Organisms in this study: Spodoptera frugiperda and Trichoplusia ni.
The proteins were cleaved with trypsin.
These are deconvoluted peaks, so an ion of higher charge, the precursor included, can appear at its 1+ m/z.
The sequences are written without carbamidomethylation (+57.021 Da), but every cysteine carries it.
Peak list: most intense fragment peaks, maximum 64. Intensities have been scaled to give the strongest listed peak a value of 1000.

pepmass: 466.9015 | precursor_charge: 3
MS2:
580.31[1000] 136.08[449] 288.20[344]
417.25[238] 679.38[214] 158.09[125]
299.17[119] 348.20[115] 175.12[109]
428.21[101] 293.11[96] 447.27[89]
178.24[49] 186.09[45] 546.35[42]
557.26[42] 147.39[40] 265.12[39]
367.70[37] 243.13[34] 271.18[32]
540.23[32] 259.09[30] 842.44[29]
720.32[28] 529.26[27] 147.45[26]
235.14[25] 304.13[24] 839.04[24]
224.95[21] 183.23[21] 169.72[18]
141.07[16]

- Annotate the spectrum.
  * 175.12 = y1 +R
* 288.20 = y2 +L
* 417.25 = y3 +E
* 580.31 = y4 +Y
* 679.38 = y5 +V
* 842.44 = y6 +Y
* 186.09 = b2 +NA
* 299.17 = b3 +L
* 428.21 = b4 +E
* 557.26 = b5 +E
* 720.32 = b6 +Y
* 540.23 = b5-NH3
* 158.09 = a2
* 271.18 = a3
* 529.26 = a5
* 243.13 = LE internal
* 259.09 = EE internal
* 265.12 = EY-CO internal
* 293.11 = EY internal
* 136.08 = Y immonium

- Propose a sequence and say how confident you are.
  NALEEYVYELR
Posterior probability: 99%

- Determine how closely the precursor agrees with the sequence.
  The calculated value is m/z 466.9015, and the resulting error is 0.0 ppm.

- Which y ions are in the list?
  y1, y2, y3, y4, y5 and y6.

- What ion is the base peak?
  The peak at m/z 580.31 is the ion y4, which here means the last 4 residues (YELR), charge 1+.